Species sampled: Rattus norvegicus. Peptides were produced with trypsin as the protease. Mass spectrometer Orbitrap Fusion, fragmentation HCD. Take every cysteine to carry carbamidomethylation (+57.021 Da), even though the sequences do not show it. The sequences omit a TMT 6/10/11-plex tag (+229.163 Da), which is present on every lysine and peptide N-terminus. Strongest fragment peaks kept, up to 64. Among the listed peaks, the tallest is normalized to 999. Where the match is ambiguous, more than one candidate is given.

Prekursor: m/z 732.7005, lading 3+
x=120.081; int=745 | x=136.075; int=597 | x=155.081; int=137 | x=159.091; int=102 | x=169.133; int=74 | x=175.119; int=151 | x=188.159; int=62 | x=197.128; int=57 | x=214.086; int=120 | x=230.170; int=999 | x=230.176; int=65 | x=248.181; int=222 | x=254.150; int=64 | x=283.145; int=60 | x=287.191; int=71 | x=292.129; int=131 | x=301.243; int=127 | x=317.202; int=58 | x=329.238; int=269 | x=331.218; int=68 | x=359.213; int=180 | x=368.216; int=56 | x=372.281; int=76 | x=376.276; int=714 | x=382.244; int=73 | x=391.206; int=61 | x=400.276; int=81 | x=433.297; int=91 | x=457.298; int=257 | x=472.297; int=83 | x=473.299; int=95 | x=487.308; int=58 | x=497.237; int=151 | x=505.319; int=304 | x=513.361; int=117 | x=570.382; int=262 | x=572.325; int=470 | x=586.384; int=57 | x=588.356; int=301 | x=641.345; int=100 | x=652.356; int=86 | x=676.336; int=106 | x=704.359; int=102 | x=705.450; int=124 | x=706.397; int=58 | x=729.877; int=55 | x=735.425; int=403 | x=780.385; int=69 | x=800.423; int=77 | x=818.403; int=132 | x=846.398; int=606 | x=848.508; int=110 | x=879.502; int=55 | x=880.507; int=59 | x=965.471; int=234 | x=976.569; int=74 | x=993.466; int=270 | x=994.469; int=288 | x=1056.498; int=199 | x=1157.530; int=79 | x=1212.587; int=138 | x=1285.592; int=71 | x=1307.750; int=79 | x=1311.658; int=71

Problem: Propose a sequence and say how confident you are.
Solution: VQDCNFYQIFM[Oxidation]EK, confident, 99%

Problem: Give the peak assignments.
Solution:
m/z 120.081: immonium F
m/z 136.075: immonium Y
m/z 230.170: intact tag
m/z 292.129: internal YQ
m/z 301.243: a1
m/z 329.238: b1
m/z 376.276: y1
m/z 391.206: y4-H2O++
m/z 457.298: b2
m/z 487.308: y2-H2O
m/z 505.319: y2
m/z 572.325: b3
m/z 588.356: y3-CH4SO
m/z 652.356: y3
m/z 735.425: y4-CH4SO
m/z 818.403: a5
m/z 846.398: b5
m/z 848.508: y5-CH4SO
m/z 965.471: a6
m/z 976.569: y6-CH4SO
m/z 993.466: b6
m/z 994.469: b6 isotope

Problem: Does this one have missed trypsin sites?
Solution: The peptide contains none.

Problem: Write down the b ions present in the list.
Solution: b1, b2, b3, b5 and b6.

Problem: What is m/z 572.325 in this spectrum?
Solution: Peak m/z 572.325 -> b3: the first 3 residues (VQD), charge 1+.

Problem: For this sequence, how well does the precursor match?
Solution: The m/z should be 732.7005 in theory, so the error is 0.0 ppm.